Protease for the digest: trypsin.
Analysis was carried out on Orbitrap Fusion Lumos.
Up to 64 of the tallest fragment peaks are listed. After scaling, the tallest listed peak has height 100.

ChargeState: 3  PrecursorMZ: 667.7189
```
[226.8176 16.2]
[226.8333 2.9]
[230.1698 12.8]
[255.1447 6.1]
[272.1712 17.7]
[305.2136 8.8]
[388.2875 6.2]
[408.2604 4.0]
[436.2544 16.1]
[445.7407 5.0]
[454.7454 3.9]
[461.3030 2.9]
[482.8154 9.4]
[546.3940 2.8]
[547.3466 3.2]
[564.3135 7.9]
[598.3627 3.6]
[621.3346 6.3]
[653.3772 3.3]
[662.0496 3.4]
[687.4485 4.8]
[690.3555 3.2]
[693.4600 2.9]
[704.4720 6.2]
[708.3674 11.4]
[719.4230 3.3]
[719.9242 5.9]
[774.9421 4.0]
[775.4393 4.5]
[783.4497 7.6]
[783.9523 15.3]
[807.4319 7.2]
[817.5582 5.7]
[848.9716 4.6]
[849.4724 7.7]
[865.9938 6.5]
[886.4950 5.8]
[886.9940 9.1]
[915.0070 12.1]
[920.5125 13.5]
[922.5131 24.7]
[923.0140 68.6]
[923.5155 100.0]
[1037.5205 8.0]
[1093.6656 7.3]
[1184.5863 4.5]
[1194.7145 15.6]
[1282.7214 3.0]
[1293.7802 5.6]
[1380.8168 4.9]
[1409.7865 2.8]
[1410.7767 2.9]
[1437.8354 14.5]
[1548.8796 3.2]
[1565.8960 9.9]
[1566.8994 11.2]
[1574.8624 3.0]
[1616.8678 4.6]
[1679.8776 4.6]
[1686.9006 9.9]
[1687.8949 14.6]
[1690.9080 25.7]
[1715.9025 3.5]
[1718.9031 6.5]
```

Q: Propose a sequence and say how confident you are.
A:
  [TMTpro]-MQGSVTEFLK[TMTpro]PR | confident, 99%

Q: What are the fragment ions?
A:
mz,ion
255.1447,y2-NH3
272.1712,y2
305.2136,cleaved tag
408.2604,a1
436.2544,b1
482.8154,y5^2+
564.3135,b2
621.3346,b3
662.0496,parent-NH3^3+
687.4485,y3-NH3
690.3555,b4-H2O
693.4600,int(FLK[TMTpro])
704.4720,y3
708.3674,b4
719.4230,y10^2+
774.9421,y11-NH3^2+
775.4393,y11-NH3^2+ M+1
783.4497,y11^2+
807.4319,b5
817.5582,y4
1037.5205,b7
1093.6656,y6
1184.5863,b8
1194.7145,y7
1293.7802,y8
1380.8168,y9
1437.8354,y10
1548.8796,y11-NH3
1565.8960,y11
1566.8994,y11 M+1